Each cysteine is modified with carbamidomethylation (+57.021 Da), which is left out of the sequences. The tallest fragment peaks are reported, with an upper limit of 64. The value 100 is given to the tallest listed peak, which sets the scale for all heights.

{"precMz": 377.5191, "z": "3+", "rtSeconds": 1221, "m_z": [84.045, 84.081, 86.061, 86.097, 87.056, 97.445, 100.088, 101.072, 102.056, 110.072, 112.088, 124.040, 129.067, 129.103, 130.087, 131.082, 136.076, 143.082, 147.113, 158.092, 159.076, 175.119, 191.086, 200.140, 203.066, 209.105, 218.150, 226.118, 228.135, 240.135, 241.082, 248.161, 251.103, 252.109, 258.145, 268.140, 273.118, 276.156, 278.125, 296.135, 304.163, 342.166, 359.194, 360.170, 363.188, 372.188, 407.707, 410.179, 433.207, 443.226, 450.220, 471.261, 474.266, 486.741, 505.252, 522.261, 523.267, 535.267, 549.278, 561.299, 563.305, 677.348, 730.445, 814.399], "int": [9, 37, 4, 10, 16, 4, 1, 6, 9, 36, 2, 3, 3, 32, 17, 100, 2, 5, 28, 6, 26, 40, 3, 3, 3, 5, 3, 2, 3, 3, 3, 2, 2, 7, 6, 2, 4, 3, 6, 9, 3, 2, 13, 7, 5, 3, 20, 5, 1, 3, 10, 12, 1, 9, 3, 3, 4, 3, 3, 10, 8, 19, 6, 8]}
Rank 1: SASAHNLSSEK (prob. 99%)
Elemental formula: C45H75N15O19 | Calculated monoisotopic mass: 1129.5364 Da | Intensity explained: 72% | Cleavages seen: 10 of 10 | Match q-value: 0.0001 | Protein: Metabotropic glycine receptor (Gpr158, Q8C419) | Position in protein: 879-889 | Species: Mus musculus | Precursor neutral mass: 1129.535 Da | Stretches of unproven order: none
Labelled peaks: imm. E-H2O = 84.045, imm. K-NH3 = 84.081, imm. L/I = 86.097, imm. N = 87.056, imm. E = 102.056, imm. H = 110.072, y1-H2O = 129.103, y1-NH3 = 130.087, a2 = 131.082, y1 = 147.113, b2 = 159.076, int. NL-CO = 200.140, int. AH = 209.105, int. NL = 228.135, int. HN = 252.109, y2-H2O = 258.145, y2 = 276.156, int. SAH-H2O = 278.125, int. SAH = 296.135, y3 = 363.188, y7 2+ = 407.707, int. SAHN = 410.179, y8 2+ = 443.226, y4 = 450.220, y9 2+ = 486.741, y10 2+ = 522.261, y5 = 563.305, y6 = 677.348, y7 = 814.399

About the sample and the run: The material is from Mus musculus. Sample conditions: material: whole brain lysate immunoprecipitate; treatment: anti-Gαo IP, GTPγS; dose: 100 µM nucleotide; extract: gel plug in-gel tryptic digest. Enzymatic digestion was performed using trypsin. Instrument: Q Exactive Plus; fragmentation: HCD.